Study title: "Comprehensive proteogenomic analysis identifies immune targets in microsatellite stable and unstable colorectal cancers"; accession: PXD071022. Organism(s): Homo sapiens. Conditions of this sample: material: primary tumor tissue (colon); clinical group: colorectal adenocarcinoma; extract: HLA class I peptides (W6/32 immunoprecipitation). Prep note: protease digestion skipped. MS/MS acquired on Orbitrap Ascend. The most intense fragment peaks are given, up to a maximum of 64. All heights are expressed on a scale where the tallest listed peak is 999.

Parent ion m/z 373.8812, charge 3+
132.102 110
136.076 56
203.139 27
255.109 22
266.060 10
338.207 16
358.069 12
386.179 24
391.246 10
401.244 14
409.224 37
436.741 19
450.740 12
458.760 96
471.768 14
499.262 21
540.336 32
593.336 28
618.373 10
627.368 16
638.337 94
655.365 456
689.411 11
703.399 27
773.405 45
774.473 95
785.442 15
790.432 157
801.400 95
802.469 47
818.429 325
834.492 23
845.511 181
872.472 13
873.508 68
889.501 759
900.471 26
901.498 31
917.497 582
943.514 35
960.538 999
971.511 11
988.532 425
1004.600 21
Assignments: 132.10: y1 +L; 203.14: y2 +A; 1004.60: y8; 386.18: b3 +DRN; 499.26: b4 +I; 655.37: b5 +R; 818.43: b6 +Y; 917.50: b7 +V; 988.53: b8 +A; 255.11: b2-NH3; 638.34: b5-NH3; 801.40: b6-NH3; 900.47: b7-NH3; 450.74: b7-NH3++; 971.51: b8-NH3; 627.37: a5; 790.43: a6; 889.50: a7; 960.54: a8; 540.34: RNIR internal; 136.08: immonium Y
Sequence: DRNIRYVAL (99%)
Mods: none; Formula: C49H82N16O14; Theoretical neutral mass: 1118.6196 Da; Explained intensity: 83%; Bond coverage: 7 of 8; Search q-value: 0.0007; Protein's organism: Homo sapiens; Residues the ladder does not order: R2-N3